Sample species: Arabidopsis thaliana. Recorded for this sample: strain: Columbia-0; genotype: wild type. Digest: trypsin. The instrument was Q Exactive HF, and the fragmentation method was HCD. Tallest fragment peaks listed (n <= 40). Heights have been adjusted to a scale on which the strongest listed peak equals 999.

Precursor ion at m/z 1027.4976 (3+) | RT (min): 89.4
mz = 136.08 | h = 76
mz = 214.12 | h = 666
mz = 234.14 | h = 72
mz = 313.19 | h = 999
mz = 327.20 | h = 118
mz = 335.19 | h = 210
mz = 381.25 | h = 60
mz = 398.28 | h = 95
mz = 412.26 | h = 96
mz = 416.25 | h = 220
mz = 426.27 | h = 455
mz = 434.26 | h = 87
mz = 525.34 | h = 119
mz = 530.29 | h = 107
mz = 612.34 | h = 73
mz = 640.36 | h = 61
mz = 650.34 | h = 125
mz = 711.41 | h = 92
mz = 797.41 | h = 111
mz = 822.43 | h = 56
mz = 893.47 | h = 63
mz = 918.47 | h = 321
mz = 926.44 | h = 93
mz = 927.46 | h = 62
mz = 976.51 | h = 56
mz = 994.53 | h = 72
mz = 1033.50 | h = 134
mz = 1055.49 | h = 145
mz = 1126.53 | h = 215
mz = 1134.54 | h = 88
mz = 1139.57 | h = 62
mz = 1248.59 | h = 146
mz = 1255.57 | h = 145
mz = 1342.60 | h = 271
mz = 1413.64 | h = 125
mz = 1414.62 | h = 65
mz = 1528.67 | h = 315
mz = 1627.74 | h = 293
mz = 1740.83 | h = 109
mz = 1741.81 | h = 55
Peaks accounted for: y4 416.25, y5 +N 530.29, y8 +PYQ 918.47, y9 +D 1033.50, y10 +T 1134.54, y11 +N 1248.59, b7 822.43, b8 +A 893.47, b9 +T 994.53, b9-H2O 976.51, b10-H2O 1139.57, imm Y 136.08
Sequence: ELIHSLEATYMNDTTLNTDPYQNPTAK
Certainty: 0.90
Not ruled out: n/a
Modified residues: none | Elemental formula: C133H206N34O48S | Monoisotopic mass: 3079.4444 Da | Precursor error: +8.6 ppm | Explained intensity: 21% | Bonds covered: 9 of 26 | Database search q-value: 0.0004 | Residues the ladder does not order: E1-E7, Y10-L16, P20-Q22, P24-K27
Likely also present: VNVIVDASEAEEFSEVTSK [z=2] - b2 214.12, y2 234.14, b3 313.19, y3 335.19, b4 426.27, y4 434.26, b5 525.34, b6 640.36, y6 650.34, b7 711.41, y7 797.41, y8 926.44, y9 1055.49, y10 1126.53, y11 1255.57, y12 1342.60, y13 1413.64, y14 1528.67, y15 1627.74